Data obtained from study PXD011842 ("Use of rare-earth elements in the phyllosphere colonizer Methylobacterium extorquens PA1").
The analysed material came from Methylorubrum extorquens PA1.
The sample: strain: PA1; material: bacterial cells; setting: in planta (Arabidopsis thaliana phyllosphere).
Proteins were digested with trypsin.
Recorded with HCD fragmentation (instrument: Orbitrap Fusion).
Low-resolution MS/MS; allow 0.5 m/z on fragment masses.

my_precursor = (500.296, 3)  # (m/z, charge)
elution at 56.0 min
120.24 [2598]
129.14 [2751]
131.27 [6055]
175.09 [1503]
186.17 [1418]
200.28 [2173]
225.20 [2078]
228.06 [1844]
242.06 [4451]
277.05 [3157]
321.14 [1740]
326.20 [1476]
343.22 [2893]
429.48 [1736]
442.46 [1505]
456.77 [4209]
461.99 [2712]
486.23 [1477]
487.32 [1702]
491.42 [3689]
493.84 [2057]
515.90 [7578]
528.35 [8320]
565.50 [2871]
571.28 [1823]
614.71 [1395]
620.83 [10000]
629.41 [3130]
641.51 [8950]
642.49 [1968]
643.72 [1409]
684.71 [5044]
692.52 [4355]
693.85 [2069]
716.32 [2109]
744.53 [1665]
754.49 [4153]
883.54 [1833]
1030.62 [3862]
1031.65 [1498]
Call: LQQVFEIIGKPAR, weak or LQQVFELIGKPAR, weak
Neutral mass: 1497.866 Da
Peak assignments (top candidate):
y1	175.09
y3	343.22
y5	528.35
y6	641.51
y6²⁺	321.14
y7	754.49
y8	883.54
y8²⁺	442.46
y9	1030.62
y9²⁺	515.90
y10²⁺	565.50
y11²⁺	629.41
y12²⁺	693.85
b2	242.06
b8²⁺	486.23
y3-NH3	326.20
b2-NH3	225.20
Imm-F	120.24
y6 13C	642.49
y9 13C	1031.65